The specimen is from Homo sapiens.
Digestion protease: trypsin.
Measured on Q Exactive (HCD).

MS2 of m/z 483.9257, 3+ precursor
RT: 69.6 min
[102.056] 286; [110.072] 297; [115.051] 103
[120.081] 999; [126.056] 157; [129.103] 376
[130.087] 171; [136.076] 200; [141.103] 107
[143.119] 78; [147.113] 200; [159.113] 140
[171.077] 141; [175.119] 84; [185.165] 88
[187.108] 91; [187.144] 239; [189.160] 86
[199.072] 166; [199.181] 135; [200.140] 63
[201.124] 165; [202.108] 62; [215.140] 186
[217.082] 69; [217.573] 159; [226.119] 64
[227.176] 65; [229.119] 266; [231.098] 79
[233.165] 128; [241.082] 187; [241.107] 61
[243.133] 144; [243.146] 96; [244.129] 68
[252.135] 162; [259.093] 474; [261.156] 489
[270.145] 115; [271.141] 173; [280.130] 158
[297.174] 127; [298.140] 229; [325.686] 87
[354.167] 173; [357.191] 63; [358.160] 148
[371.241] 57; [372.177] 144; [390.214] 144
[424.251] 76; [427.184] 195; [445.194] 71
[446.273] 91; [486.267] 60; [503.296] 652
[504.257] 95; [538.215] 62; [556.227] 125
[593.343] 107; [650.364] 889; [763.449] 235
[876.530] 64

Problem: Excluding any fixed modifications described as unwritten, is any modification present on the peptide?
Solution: Yes, it bears a diglycine remnant of ubiquitin on K9.

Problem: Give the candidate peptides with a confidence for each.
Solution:
  ESVEELLFK[GG]NK: 99%

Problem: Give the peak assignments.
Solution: y1 147.113; y2 261.156; y3 503.296; y4 650.364; y4++ 325.686; y5 763.449; y6 876.530; b2 217.082; b4 445.194; y1-H2O 129.103; y1-NH3 130.087; y2-H2O 243.146; y2-NH3 244.129; y3-NH3 486.267; b2-H2O 199.072; b3-H2O 298.140; b4-H2O 427.184; b5-H2O 556.227; a1 102.056; internal SV-CO 159.113; internal SV 187.108; internal LL-CO 199.181; internal VE-CO 201.124; internal EL-CO 215.140; internal LL 227.176; internal VE 229.119; internal EE-CO 231.098; internal EE-H2O 241.082; internal EL 243.133; internal EE 259.093; internal EEL-H2O 354.167; internal K[GG]N 357.191; internal VEE 358.160; internal EEL 372.177; internal FK[GG] 390.214; internal FK[GG]N 504.257; Imm-F 120.081

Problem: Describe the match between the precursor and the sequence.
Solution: The theoretical value, m/z 483.9243, yields a relative error of +2.9 ppm.

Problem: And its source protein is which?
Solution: Cytoplasmic dynein 2 heavy chain 1 (DYNC2H1, Q8NCM8), residues 3061 to 3071.

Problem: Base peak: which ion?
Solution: m/z 120.081 is due to Imm-F, that is, the immonium ion of phenylalanine.

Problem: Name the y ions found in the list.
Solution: y1, y2, y3, y4, y5 and y6.